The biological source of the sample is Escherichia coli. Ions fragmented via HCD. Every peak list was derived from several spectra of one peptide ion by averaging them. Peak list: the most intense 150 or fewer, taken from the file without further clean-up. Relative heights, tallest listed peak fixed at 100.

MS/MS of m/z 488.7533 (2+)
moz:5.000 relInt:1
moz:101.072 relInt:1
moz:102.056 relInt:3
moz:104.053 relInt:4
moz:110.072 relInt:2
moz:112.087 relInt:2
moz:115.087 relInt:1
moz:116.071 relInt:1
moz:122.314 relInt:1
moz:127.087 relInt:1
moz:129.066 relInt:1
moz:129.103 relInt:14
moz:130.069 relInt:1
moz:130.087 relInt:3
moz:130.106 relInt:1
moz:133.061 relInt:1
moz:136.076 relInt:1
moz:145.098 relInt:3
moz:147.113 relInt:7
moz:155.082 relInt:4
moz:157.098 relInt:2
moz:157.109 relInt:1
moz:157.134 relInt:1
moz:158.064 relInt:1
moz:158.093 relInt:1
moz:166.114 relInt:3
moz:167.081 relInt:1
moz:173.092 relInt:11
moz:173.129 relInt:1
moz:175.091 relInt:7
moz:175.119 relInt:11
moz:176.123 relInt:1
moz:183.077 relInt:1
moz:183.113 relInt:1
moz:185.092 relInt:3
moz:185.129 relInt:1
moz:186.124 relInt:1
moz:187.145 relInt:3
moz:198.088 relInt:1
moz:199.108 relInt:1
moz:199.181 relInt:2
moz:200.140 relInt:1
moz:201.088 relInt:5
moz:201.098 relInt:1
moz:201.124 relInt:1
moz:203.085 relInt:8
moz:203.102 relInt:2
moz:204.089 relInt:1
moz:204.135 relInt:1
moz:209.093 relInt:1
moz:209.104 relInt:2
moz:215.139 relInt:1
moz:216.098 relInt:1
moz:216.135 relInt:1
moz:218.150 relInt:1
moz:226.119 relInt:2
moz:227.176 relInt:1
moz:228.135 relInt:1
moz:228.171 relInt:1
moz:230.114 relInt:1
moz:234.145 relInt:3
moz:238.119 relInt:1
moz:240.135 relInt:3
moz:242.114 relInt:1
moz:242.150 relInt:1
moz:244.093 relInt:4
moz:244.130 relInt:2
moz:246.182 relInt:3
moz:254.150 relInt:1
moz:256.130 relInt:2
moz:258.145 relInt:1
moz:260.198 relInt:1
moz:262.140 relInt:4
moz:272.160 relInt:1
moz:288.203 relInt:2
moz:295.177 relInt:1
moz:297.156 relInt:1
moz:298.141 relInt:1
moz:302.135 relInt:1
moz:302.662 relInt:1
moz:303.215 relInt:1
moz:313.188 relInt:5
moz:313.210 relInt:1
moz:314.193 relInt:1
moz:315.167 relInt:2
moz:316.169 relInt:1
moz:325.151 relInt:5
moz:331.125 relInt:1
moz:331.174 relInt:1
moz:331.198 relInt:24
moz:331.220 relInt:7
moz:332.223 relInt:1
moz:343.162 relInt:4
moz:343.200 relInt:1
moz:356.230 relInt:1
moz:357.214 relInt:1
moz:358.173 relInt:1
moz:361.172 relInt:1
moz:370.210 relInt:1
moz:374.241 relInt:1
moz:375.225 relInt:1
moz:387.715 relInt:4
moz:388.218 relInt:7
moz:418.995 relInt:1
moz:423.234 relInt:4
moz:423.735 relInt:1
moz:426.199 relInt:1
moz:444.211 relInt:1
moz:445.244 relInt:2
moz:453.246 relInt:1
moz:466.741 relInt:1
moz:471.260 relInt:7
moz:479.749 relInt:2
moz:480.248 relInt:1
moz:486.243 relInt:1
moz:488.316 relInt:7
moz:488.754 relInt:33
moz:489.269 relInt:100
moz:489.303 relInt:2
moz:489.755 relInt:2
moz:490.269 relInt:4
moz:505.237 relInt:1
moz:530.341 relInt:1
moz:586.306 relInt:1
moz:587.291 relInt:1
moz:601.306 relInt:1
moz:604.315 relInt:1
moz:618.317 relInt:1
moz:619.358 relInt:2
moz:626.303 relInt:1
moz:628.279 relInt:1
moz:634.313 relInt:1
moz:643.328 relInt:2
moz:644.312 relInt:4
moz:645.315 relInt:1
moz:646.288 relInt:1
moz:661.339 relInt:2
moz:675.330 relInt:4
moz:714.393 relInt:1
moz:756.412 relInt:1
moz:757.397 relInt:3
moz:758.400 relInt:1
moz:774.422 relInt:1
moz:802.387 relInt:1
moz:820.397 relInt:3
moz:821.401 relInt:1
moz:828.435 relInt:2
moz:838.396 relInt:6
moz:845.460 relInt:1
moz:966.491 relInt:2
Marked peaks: 488.754 (p++), 175.119 (y1), 203.085 (b2), 331.220 (y2), 175.091 (a2), 104.053 (immonium M), 644.312 (y6-NH3), 387.715 (y7++), 423.234 (y8++), 757.397 (y7-NH3), 479.749 (p-H2O++), 112.087 (immonium R-NH3), 643.328 (y6-H2O), 661.339 (y6), 828.435 (y8-NH3), 313.210 (y2-H2O), 331.174 (y6++), 756.412 (y7-H2O), 774.422 (y7), 646.288 (b7), 423.735 (y8++ isotope), 480.248 (p-H2O++ isotope), 486.243 (y4-NH3), 587.291 (y5-NH3), 158.093 (y1-NH3), 802.387 (b8), 198.088 (GTG-H2O internal), 645.315 (y6-NH3 isotope), 242.150 (ALG internal), 331.125 (GTGD internal), 254.150 (LGT-H2O internal), 758.400 (y7-NH3 isotope), 216.098 (GTG internal), 332.223 (y2 isotope), 204.089 (b2 isotope), 343.200 (ALGT internal), 845.460 (y8), 302.662 (y5++), 176.123 (y1 isotope), 586.306 (y5-H2O), 157.109 (y1-H2O), 628.279 (b7-H2O), 272.160 (LGT internal), 604.315 (y5)
Potential peptides:
#1 MALGTGDRR (very strong, 99%)
Modifications: none; Molecular formula: C38H69N15O13S; Calculated mass: 975.4920 Da; Bonds covered: 6 of 8; Species: Escherichia coli; Order taken from the database: T5-D7